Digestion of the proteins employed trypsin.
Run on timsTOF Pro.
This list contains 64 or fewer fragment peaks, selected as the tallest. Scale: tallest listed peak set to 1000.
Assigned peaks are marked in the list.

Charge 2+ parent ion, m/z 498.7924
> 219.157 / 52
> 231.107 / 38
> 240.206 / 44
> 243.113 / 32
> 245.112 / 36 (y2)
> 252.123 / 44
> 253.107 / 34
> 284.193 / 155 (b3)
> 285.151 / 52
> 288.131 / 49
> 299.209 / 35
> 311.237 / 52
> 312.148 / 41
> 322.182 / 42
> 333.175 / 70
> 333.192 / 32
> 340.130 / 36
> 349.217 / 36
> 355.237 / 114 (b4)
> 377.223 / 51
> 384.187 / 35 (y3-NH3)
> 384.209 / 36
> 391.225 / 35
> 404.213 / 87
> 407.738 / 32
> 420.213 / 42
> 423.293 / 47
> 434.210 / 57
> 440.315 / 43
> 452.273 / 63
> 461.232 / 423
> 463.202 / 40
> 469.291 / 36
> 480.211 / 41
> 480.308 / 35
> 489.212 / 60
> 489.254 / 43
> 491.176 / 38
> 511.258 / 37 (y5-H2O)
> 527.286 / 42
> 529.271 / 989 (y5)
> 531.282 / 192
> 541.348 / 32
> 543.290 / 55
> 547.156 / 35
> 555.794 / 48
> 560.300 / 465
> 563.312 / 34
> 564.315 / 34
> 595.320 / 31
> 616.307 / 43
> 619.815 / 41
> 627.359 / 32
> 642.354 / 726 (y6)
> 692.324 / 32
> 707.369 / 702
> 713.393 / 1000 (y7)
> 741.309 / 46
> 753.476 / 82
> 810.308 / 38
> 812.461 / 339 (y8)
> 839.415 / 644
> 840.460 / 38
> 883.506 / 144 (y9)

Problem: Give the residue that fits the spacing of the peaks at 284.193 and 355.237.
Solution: For a gap of 71.044, the match is alanine (A), with residue mass 71.037.

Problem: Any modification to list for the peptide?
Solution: Nope.

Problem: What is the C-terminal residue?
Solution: That is glutamate (E).

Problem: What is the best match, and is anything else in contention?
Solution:
1) LAVALGARPE, probability 99%

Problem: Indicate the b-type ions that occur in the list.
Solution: b3 and b4.

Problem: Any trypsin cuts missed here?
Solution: No.

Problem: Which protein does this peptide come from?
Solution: Glycerol-3-phosphate dehydrogenase [NAD(P)+] (gpsA, P58141), residues 224 to 233.

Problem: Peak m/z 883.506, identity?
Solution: The peak at m/z 883.506 is assigned to y9, which represents the last 9 residues (AVALGARPE), charge 1+.